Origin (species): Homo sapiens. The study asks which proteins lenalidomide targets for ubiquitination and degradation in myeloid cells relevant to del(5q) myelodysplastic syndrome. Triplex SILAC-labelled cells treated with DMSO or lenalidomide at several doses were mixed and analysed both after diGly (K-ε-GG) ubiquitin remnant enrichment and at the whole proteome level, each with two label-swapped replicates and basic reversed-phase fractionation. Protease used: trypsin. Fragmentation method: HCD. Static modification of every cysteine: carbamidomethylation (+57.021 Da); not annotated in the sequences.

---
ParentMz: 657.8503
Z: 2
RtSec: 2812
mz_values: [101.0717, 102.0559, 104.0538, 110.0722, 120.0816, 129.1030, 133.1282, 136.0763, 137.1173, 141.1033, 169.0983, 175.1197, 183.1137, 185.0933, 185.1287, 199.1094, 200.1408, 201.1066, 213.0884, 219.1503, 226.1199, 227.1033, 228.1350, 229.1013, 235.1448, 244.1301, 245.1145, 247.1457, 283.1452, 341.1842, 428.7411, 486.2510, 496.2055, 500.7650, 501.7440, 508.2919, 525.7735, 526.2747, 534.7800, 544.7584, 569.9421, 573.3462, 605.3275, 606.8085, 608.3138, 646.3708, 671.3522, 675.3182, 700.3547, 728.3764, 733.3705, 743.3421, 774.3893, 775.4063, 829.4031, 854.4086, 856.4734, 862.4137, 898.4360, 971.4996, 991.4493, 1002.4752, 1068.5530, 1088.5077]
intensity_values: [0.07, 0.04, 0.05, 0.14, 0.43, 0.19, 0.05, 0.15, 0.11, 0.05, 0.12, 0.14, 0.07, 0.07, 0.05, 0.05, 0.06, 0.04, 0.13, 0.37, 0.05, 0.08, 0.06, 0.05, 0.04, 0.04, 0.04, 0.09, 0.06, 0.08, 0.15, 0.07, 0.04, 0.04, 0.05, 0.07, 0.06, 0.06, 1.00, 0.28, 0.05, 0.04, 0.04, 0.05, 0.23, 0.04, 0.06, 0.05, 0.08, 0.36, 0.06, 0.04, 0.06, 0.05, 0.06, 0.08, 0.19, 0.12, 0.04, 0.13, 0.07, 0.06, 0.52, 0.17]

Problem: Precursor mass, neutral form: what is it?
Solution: 1313.686 Da [(m/z − 1.00728) × 2].

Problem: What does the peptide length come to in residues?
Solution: 11 amino acid residues.

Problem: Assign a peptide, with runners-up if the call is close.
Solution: VFPDKGYSFVR - confident

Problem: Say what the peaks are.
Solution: 120.0816 Imm-F, 136.0763 Imm-Y, 175.1197 y1, 185.0933 int(PD-CO), 213.0884 int(PD), 219.1503 a2, 244.1301 int(DK), 247.1457 b2, 341.1842 int(PDK), 428.7411 y7^2, 486.2510 y8^2, 508.2919 y4, 525.7735 y9-H2O^2, 526.2747 y9-H2O^2 iso1, 534.7800 y9^2, 608.3138 y10^2, 671.3522 y5, 728.3764 y6, 856.4734 y7, 971.4996 y8, 1068.5530 y9

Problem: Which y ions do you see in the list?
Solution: y1, y4, y5, y6, y7, y8, y9 and y10.